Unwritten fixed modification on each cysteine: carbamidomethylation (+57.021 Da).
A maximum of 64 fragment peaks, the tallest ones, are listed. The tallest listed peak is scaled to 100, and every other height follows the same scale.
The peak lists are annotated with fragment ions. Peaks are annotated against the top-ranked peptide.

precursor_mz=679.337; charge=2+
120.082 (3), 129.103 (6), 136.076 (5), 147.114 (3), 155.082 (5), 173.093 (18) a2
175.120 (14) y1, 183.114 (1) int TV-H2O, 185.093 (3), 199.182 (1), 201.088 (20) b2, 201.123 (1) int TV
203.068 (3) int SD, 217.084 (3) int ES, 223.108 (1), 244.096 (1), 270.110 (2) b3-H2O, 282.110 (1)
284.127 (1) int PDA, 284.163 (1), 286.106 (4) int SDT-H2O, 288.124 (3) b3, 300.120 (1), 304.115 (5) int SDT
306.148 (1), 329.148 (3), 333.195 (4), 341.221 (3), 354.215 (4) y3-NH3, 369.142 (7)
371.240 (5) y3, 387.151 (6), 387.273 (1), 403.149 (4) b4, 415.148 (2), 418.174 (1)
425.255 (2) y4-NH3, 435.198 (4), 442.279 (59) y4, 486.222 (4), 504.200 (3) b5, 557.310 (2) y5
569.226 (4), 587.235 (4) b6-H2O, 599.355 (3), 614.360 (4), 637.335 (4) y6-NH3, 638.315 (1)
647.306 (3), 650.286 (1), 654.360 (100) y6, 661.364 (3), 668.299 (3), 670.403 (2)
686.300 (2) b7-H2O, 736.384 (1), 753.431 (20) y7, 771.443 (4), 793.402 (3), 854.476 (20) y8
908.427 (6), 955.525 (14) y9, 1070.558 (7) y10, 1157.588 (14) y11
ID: AESDTTVPDAPVR
Est. probability: 99%
Could also be: none
Modified residues: none
Chemical formula: C56H92N16O23
Share of listed intensity explained: 76%
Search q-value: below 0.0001
Measured neutral mass: 1356.659 Da

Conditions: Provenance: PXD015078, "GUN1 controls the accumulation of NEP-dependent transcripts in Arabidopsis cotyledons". The sample originates from Arabidopsis thaliana. Experimental condition: strain: Col-0; genotype: wild type; material: seedlings (cotyledons); treatment: none (no lincomycin); time: 6 days after sowing; extract: soluble protein fraction. Digestion protease: trypsin. The instrument in this experiment was Q Exactive.